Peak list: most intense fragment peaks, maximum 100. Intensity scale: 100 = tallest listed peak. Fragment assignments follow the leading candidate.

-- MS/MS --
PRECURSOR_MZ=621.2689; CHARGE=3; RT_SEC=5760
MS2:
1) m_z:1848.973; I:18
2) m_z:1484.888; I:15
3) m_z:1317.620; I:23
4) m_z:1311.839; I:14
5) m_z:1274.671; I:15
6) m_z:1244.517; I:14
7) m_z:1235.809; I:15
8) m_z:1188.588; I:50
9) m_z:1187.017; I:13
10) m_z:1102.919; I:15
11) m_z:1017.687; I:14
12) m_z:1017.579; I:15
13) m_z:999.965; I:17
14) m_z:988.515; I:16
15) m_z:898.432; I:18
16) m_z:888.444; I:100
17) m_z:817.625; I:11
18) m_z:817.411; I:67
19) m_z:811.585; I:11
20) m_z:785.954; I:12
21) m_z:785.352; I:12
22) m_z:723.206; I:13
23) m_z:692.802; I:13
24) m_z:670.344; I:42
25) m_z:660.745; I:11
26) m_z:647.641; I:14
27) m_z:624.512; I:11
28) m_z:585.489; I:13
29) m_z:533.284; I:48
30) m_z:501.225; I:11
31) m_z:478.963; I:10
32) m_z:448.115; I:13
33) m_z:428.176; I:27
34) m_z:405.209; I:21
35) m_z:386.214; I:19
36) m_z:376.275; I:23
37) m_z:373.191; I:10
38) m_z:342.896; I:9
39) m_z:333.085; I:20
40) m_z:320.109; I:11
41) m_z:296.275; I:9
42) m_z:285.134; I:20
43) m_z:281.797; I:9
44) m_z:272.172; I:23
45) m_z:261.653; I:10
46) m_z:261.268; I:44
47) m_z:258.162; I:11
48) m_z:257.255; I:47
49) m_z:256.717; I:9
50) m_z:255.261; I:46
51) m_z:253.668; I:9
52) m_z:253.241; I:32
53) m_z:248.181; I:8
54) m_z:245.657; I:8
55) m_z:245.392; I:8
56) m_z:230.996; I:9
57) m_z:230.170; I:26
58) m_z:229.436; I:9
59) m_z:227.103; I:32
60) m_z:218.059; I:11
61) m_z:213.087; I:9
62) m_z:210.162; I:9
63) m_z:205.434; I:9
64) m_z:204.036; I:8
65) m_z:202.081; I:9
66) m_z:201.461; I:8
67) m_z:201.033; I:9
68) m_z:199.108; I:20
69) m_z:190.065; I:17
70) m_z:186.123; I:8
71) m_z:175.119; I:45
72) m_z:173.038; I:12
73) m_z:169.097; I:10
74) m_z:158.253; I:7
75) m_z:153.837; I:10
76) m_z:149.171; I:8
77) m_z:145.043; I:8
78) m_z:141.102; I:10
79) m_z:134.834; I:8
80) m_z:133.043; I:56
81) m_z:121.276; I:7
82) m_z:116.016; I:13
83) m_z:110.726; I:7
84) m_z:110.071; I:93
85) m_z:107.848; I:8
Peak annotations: [(175.119, "y1 +R"), (272.172, "y2 +P"), (386.214, "y3 +N"), (533.284, "y4 +F"), (670.344, "y5 +H"), (817.411, "y6 +F"), (888.444, "y7 +A"), (1188.588, "y10 +SNV"), (1317.620, "y11 +E"), (218.059, "b2 +C[Carbamidomethyl]G"), (333.085, "b3 +D"), (448.115, "b4 +D"), (133.043, "a1"), (190.065, "a2"), (428.176, "internal PESN"), (110.071, "imm. H")]
Proposed sequence: C[Carbamidomethyl]GDDPESNVAFHFNPR
Probability correct: 0.99
Modified residues: carbamidomethylation on C1 | Formula: C79H112N24O27S | Theoretical neutral mass: 1860.7849 Da | Precursor mass error: -0.0 ppm | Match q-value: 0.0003 | Protein: Galectin 1 (A0A0C5Q4E5) | Species: Mytilus galloprovincialis | Order taken from the database: C1-G2, S7-V9

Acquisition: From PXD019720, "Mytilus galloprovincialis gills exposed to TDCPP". Species sampled: Mytilus galloprovincialis. Sample conditions: run type: fraction series; material: gills; mixed conditions: control, solvent control (acetone) and TDCPP 10 µg/L at 7 and 28 days; extract: high pH reversed-phase peptide fraction; fraction: fraction 1. Peptides were generated by digestion with trypsin. For these measurements the instrument was LTQ Orbitrap Elite.